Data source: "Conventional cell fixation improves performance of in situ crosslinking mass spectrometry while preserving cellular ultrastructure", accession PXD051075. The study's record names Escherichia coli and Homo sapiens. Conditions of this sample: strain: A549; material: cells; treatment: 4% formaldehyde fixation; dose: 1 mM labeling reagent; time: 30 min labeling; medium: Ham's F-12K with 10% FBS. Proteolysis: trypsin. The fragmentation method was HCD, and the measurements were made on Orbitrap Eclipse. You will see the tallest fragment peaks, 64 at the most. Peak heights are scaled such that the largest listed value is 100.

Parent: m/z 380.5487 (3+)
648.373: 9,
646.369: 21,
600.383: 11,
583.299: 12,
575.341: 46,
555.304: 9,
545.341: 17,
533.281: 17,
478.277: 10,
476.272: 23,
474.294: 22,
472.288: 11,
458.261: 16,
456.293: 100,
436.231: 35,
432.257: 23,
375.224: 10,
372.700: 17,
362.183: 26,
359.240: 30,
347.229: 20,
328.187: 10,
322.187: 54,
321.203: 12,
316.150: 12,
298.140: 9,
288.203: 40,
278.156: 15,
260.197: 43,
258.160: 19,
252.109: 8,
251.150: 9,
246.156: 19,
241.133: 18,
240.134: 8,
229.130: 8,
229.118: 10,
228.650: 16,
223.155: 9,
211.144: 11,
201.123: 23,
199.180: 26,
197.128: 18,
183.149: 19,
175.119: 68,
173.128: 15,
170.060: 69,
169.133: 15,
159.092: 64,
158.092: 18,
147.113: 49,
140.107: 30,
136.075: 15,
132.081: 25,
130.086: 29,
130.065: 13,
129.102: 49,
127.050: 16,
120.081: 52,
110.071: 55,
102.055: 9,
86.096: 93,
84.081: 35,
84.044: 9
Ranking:
1) K(+56.03)HNFTPLAR (0.85)
Calculated mass: 1138.6247 Da
Ions assigned: 456.293 (y4) | 86.096 (immonium L/I) | 175.119 (y1) | 110.071 (immonium H) | 322.187 (b2) | 120.081 (immonium F) | 436.231 (b3) | 359.240 (y3) | 246.156 (y2) | 158.092 (y1-NH3) | 228.650 (y4++) | 583.299 (b4) | 555.304 (a4) | 229.130 (y2-NH3)